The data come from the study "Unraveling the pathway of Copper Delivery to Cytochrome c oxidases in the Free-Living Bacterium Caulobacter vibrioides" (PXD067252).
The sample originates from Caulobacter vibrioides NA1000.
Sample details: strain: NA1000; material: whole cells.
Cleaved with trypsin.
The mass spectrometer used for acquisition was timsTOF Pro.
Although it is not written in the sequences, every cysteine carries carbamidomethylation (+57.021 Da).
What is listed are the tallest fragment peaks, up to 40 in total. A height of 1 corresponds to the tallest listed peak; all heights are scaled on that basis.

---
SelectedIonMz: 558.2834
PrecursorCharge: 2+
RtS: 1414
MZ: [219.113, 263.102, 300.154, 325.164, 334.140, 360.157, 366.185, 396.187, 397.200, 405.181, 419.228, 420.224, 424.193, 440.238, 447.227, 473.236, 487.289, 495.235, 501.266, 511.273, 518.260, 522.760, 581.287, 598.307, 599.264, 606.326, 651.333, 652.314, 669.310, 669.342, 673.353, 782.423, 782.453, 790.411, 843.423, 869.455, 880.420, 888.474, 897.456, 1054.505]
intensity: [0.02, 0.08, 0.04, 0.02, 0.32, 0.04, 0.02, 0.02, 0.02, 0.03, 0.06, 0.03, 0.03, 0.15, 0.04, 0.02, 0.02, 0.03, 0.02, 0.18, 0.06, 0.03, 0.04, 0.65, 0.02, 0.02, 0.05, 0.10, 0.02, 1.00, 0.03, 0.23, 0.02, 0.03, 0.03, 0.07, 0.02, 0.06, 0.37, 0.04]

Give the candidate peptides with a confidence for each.
AFDIASAGHAR
Certainty: 99%

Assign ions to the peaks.
y4 440.238, y5 511.273, y6 598.307, y7 669.342, y8 782.423, y9 897.456, y10++ 522.760, b2 219.113, b3 334.140, b4 447.227, b5 518.260, y3-NH3 366.185, y6-NH3 581.287, y7-H2O 651.333, y7-NH3 652.314, y9-NH3 880.420, a4 419.228, FD internal 263.102, DIA internal 300.154

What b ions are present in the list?
b2, b3, b4 and b5.

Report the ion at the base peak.
m/z: 669.342 | Ion: y7 | Description: the last 7 residues (ASAGHAR), charge 1+

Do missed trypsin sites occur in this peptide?
It has none.

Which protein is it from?
UPF0262 protein CCNA_02430 (CCNA_02430, B8GZA6), residues 67 to 77.